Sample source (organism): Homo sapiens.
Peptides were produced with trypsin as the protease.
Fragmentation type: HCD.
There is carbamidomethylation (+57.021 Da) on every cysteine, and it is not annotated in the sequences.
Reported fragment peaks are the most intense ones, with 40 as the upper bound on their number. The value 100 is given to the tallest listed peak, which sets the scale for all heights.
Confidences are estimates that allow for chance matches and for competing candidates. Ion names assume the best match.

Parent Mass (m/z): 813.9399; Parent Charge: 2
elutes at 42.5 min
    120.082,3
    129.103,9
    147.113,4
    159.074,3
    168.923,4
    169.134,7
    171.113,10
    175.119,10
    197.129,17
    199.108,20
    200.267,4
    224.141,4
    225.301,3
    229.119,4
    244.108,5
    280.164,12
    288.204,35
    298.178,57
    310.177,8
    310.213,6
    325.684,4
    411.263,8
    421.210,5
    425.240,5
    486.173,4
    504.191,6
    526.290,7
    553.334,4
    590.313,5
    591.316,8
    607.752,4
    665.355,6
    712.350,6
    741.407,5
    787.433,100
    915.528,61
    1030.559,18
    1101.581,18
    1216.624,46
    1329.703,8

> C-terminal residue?
Arginine, R.

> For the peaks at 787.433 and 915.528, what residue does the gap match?
The interval measures 128.095 and matches lysine (K), residue mass 128.095.

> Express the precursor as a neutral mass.
The calculation (m/z − 1.00728) × 2 returns 1625.865 Da.

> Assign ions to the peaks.
175.119 y1; 288.204 y2; 591.316 y5; 787.433 y7; 915.528 y8; 1030.559 y9; 1101.581 y10; 1216.624 y11; 1329.703 y12; 665.355 y12(2+); 199.108 b2; 298.178 b3; 411.263 b4; 526.290 b5; 712.350 b7; 280.164 b3-H2O; 171.113 a2; 169.134 internal PV-CO; 197.129 internal PV; 229.119 internal ID; 310.213 internal PVI; 425.240 internal PVID

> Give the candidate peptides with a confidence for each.
TPVIDADKPVSSQ(deam)LR
ID confidence: 0.99

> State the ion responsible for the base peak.
The ion y7 gives the peak at m/z 787.433; it corresponds to the last 7 residues (PVSSQLR), charge 1+.

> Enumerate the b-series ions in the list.
b2, b3, b4, b5 and b7.

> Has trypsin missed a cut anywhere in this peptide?
No.